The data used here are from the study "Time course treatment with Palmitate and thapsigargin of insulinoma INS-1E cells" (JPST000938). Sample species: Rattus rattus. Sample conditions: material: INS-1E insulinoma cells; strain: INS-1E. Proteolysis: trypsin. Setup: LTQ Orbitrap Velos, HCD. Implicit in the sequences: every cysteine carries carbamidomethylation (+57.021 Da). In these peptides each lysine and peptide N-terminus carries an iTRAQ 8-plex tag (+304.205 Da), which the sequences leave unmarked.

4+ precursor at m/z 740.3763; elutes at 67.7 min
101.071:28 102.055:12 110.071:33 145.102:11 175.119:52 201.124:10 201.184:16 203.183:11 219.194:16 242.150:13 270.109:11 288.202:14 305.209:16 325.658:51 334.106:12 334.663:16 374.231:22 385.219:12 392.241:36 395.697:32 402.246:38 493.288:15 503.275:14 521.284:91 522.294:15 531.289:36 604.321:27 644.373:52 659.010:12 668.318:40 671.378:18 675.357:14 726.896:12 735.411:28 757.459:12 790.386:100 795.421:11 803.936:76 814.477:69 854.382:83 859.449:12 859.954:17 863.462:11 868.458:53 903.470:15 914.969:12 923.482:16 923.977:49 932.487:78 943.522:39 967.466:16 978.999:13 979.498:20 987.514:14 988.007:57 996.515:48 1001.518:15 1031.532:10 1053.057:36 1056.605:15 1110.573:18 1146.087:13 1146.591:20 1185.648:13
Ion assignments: 175.119 [y1], 288.202 [y2], 402.246 [y3], 531.289 [y4], 644.373 [y5], 757.459 [y6], 814.477 [y7], 943.522 [y8], 1056.605 [y9], 1185.648 [y10], 671.378 [y11(2+)], 735.411 [y12(2+)], 803.936 [y13(2+)], 868.458 [y14(2+)], 932.487 [y15(2+)], 996.515 [y16(2+)], 1053.057 [y17(2+)], 1110.573 [y18(2+)], 1146.087 [y19(2+)], 392.241 [b1], 521.284 [b2], 668.318 [b3], 854.382 [b5], 967.466 [b6], 385.219 [y3-NH3], 726.896 [y12-NH3(2+)], 795.421 [y13-NH3(2+)], 859.449 [y14-H2O(2+)], 923.482 [y15-H2O(2+)], 923.977 [y15-NH3(2+)], 987.514 [y16-H2O(2+)], 988.007 [y16-NH3(2+)], 503.275 [b2-H2O], 604.321 [b3-CH4SO], 675.357 [b4-CH4SO], 790.386 [b5-CH4SO], 903.470 [b6-CH4SO], 1031.532 [b7-CH4SO], 493.288 [a2], 242.150 [internal-LQ], 334.106 [internal-M[Oxidation]AD], 101.071 [imm Q], 102.055 [imm E], 110.071 [imm H], 305.209 [intact tag], 522.294 [b2 M+1], 859.954 [y14-H2O(2+) M+1], 1146.591 [y19(2+) M+1]
Hits:
  SEM[Oxidation]ADLQQEHQREIEGLLENIR	0.99
Theoretical neutral mass: 2957.4820 Da; Matched intensity: 84%; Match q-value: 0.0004; Measured neutral mass: 2957.476 Da; Residues whose order the peaks leave open: none